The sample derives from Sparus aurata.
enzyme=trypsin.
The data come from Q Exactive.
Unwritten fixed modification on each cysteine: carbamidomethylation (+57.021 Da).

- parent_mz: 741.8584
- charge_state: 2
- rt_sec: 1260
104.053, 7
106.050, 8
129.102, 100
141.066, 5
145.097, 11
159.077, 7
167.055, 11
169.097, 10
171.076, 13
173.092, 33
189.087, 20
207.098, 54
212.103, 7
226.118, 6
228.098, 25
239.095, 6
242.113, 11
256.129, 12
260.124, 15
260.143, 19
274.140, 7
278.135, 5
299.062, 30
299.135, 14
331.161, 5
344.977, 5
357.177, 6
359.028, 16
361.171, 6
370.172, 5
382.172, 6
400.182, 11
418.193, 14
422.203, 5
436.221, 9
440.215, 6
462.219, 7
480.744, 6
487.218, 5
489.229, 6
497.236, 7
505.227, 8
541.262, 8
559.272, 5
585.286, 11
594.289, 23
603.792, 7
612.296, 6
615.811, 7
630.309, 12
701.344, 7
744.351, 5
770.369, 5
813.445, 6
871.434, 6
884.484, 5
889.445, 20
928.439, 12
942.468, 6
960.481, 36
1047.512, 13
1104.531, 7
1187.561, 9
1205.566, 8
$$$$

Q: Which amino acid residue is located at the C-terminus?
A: Serine, S.

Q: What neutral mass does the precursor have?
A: 1481.702 Da, which is the difference m/z − 1.00728 multiplied by 2.

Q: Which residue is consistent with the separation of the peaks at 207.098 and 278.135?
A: Observed 71.037, residue mass 71.037, matched to alanine (A).

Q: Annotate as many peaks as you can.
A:
104.053	imm(M)
106.050	y1
189.087	y2-H2O
207.098	y2
256.129	int PAS
260.124	y3-H2O
260.143	b2
274.140	int TTA
278.135	y3
331.161	int TAAS
357.177	int PAST
361.171	y4-H2O
418.193	y5-H2O
436.221	b9-H2O^2+
480.744	b10^2+
505.227	y6-H2O
559.272	int PASTTT
594.289	b13-H2O^2+
871.434	b9-H2O
889.445	b9
942.468	b10-H2O
960.481	b10
1047.512	b11
1104.531	b12
1187.561	b13-H2O

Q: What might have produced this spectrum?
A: KMPASTTTAASGTATS (99%)

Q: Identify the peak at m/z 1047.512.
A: m/z 1047.512 represents b11, namely the first 11 residues (KMPASTTTAAS), charge 1+.

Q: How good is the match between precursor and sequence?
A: The deviation from the calculated m/z of 741.8589 is -0.6 ppm.